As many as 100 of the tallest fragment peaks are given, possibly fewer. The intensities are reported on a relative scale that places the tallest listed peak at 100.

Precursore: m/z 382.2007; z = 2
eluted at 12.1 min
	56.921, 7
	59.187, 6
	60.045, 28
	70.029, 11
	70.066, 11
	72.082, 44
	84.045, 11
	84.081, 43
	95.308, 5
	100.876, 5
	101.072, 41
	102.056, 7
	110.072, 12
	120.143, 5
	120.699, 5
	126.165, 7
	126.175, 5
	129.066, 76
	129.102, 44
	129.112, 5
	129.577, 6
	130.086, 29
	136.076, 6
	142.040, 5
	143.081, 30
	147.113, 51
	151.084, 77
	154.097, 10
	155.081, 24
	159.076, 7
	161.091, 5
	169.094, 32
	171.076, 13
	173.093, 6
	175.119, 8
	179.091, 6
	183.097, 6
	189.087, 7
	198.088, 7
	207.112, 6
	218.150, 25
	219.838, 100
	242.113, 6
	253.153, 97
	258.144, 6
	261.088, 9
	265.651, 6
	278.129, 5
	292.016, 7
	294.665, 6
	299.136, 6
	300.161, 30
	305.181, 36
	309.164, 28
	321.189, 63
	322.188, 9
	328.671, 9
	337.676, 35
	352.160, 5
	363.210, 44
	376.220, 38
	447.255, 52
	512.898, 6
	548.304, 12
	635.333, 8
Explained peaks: y1 +K at 147.11 | y2 +A at 218.15 | y3 +S at 305.18 | y4 +A at 376.22 | y5 +A at 447.26 | y6 +T at 548.30 | y7 +S at 635.33 | b2 +AG at 129.07 | y1-H2O at 129.10 | y1-NH3 at 130.09 | y6-H2O++ at 265.65 | y7-H2O++ at 309.16 | y8-H2O++ at 337.68 | b3-H2O at 198.09 | b4-H2O at 299.14 | a2 at 101.07 | immonium S at 60.05 | immonium K-NH3 at 84.08
ID: AGSTAASAK (99%)
Chemical formula: C30H54N10O13 | Theoretical neutral mass: 762.3872 Da | From protein: 205 kDa microtubule-associated protein (Map205, P23226) | Location: 808-816

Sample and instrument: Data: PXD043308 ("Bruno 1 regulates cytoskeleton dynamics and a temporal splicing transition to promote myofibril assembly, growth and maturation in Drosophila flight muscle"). The sample was prepared from Drosophila melanogaster. Recorded for this sample: material: flight muscle. Proteolysis was carried out with trypsin. Instrument = Q Exactive HF; fragmentation = HCD.